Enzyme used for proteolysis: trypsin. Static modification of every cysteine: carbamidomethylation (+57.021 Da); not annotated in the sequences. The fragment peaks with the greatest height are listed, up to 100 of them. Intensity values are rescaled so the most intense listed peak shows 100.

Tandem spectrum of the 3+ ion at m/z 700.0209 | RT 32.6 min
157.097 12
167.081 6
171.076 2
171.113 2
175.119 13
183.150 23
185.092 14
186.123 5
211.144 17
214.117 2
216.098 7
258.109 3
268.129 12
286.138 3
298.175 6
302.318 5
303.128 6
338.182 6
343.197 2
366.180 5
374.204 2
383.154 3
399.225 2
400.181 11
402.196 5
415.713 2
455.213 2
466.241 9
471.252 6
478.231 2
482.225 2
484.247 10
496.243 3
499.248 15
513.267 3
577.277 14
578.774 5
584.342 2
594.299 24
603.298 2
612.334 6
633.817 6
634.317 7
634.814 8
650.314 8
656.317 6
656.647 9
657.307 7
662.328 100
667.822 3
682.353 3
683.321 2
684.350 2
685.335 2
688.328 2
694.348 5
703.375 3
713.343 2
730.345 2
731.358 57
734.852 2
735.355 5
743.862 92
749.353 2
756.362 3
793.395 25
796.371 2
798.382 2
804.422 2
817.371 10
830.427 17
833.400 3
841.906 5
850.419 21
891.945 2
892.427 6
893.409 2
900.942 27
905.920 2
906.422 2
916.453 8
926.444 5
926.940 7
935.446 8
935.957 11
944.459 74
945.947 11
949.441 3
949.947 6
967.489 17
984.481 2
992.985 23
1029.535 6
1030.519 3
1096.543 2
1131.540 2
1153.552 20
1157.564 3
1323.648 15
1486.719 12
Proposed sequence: LPSTNVYGLGEHVHQQYR (very high)
Monoisotopic mass: 2097.0392 Da; Explained intensity: 82%; Bonds covered: 16 of 17; Precursor neutral mass: 2097.041 Da; Stretches of unproven order: G10-E11
Peak assignments:
ion	m/z
int(PS-CO)	157.097
int(PS-H2O)	167.081
int(GL)	171.113
y1	175.119
a2	183.150
int(PS)	185.092
int(NV-CO)	186.123
b2	211.144
int(NV)	214.117
int(TN)	216.098
int(PST-H2O)	268.129
int(PST)	286.138
b3	298.175
int(STN)	303.128
y2	338.182
y5(2+)	366.180
b4	399.225
int(PSTN)	400.181
int(STNV)	402.196
y6(2+)	415.713
y3	466.241
int(TNVY)	478.231
y7(2+)	484.247
b5-NH3	496.243
int(PSTNV)	499.248
b5	513.267
y9(2+)	577.277
a6	584.342
y4	594.299
b6	612.334
y10(2+)	633.817
y10(2+)+i	634.317
b12(2+)	634.814
y11(2+)	662.328
b13(2+)	684.350
p-NH3(3+)	694.348
y5	731.358
y12-H2O(2+)	734.852
y12-NH3(2+)	735.355
y12(2+)	743.862
y13(2+)	793.395
y6	830.427
y14-NH3(2+)	841.906
y14(2+)	850.419
y15-H2O(2+)	891.945
y15-NH3(2+)	892.427
y15(2+)	900.942
y16-H2O(2+)	935.446
y16(2+)	944.459
y7	967.489
y17-NH3(2+)	984.481
y17(2+)	992.985
y9	1153.552
y11	1323.648
y12	1486.719